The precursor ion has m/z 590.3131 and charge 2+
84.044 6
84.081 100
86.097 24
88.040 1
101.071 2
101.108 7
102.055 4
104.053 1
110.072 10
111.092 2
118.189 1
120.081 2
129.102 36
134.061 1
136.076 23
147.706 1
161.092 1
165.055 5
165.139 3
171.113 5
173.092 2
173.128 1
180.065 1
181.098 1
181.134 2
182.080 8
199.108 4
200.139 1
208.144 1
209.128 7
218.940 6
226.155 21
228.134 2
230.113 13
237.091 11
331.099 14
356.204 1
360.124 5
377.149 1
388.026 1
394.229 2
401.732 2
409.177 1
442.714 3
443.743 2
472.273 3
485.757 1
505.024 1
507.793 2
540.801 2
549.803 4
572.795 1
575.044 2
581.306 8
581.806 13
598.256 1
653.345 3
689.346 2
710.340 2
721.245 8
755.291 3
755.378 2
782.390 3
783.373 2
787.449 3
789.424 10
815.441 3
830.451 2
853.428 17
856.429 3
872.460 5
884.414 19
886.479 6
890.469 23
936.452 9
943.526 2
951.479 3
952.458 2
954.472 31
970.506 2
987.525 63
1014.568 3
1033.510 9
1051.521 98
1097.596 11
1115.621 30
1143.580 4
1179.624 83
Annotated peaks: 237.091 is y2, 653.345 is y5, 782.390 is y6, 853.428 is y7, 954.472 is y8, 1051.521 is y9, 226.155 is b2, 830.451 is b7, 943.526 is b8, 472.273 is b8(2+), 1014.568 is b9, 507.793 is b9(2+), 173.092 is y2-64, 789.424 is y7-64, 890.469 is y8-64, 936.452 is y8-18, 987.525 is y9-64, 1033.510 is y9-18, 208.144 is b2-18, 209.128 is b2-17, 101.108 is a1, 581.306 is p-18(2+), 581.806 is p-17(2+), 1179.624 is p, 84.044 is imm. E-18, 84.081 is imm. K-17, 86.097 is imm. L/I, 102.055 is imm. E, 104.053 is imm. M, 120.081 is imm. F
Hits: {"KPTAERFIAM(+15.99)": 0.99}
Modifications: oxidation on M10
Calculated mass: 1178.6118 Da
Backbone bonds with an ion: 8 of 9
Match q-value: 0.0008
Protein's organism: Homo sapiens
Order not shown by the fragments: R6-F7

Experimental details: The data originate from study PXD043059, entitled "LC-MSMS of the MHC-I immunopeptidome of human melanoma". The origin of the sample is Homo sapiens. Experimental condition: extract: MHC class I immunoprecipitated peptides. No protease step here; the peptides were measured undigested. Data were collected on orbitrap.